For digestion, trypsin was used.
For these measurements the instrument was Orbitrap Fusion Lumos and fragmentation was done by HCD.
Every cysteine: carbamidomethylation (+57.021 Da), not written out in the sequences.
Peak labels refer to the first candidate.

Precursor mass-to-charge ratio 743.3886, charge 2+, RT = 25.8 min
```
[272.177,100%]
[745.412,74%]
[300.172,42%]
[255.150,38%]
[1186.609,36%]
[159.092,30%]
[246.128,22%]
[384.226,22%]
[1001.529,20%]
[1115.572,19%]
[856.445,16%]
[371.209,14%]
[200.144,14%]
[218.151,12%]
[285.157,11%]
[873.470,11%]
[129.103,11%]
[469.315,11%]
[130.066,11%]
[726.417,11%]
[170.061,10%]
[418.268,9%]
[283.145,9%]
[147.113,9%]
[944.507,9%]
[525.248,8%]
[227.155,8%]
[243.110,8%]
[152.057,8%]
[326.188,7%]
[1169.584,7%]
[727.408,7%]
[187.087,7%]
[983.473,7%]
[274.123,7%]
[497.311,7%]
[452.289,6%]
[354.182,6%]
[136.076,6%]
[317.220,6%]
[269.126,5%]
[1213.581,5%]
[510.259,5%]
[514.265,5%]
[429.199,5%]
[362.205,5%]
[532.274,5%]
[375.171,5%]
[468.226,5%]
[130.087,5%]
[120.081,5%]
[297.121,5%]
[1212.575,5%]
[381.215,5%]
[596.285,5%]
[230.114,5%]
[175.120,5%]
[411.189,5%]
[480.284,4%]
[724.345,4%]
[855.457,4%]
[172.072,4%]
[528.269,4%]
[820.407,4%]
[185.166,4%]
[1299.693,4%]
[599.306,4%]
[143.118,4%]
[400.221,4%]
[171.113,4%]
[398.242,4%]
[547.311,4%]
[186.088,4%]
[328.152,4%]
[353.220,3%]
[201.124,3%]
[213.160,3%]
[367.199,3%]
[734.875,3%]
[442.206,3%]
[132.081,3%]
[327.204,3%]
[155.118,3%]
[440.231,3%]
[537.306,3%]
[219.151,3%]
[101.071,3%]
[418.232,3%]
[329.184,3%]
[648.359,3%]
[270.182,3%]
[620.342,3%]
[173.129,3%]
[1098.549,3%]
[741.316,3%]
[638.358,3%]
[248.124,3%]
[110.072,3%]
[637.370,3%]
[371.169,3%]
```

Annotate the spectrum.
- 147.113: y(1) +K
- 218.151: y(2) +A
- 317.220: y(3) +V
- 418.268: y(4) +T
- 547.311: y(5) +E
- 648.359: y(6) +T
- 745.412: y(7) +P
- 873.470: y(8) +Q
- 944.507: y(9) +A
- 1001.529: y(10) +G
- 1115.572: y(11) +N
- 1186.609: y(12) +A
- 1299.693: y(13) +L
- 300.172: b(2) +WL
- 371.209: b(3) +A
- 129.103: y(1)-H2O
- 130.087: y(1)-NH3
- 201.124: y(2)-NH3
- 727.408: y(7)-H2O
- 855.457: y(8)-H2O
- 856.445: y(8)-NH3
- 1098.549: y(11)-NH3
- 1169.584: y(12)-NH3
- 468.226: b(4)-NH3
- 525.248: b(5)-NH3
- 596.285: b(6)-NH3
- 724.345: b(7)-NH3
- 820.407: b(8)-H2O
- 272.177: a(2)
- 734.875: parent-NH3²⁺
- 143.118: VA-CO internal
- 171.113: VA internal
- 172.072: NG internal
- 186.088: AN internal
- 243.110: ANG internal
- 328.152: PTE internal
- 371.169: NGAQ internal
- 429.199: PTET internal
- 528.269: PTETV internal
- 599.306: PTETVA internal
- 101.071: Imm-Q
- 159.092: Imm-W

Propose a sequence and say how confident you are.
  WLANGAQPTETVAK: 99%

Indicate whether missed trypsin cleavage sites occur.
Missed sites: 0.